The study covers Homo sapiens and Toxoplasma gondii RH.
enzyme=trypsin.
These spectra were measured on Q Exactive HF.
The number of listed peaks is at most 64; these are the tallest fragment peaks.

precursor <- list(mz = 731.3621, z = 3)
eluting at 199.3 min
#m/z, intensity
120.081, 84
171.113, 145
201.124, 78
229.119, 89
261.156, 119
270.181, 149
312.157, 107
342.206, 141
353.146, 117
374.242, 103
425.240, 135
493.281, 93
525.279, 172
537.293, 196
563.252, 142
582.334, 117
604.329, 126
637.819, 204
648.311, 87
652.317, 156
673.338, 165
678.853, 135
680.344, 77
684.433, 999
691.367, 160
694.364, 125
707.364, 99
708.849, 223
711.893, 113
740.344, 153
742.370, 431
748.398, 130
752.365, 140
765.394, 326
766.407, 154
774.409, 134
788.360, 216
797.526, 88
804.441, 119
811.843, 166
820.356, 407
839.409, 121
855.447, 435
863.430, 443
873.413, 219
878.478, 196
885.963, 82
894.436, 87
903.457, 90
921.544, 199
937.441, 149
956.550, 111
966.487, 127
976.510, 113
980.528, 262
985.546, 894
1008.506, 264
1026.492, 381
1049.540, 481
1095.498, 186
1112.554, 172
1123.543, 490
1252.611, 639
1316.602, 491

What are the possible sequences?
VAVLGIC[Carbamidomethyl]YGM[Oxidation]QEIC[Carbamidomethyl]HALGGK (confidence 99%)

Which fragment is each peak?
y12-CH4SO at 1252.611, y12 at 1316.602, y8 at 855.447, y7 at 742.370, y14 2+ at 820.356, y14-CH4SO 2+ at 788.360, y10 at 1112.554, y14-NH3 2+ at 811.843, y13 2+ at 740.344, b3 at 270.181, b2 at 171.113, y9-H2O at 966.487, y3 at 261.156, y6 at 582.334, y4 at 374.242

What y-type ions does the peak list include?
y3, y4, y6, y7, y8, y10, y12, y13 and y14.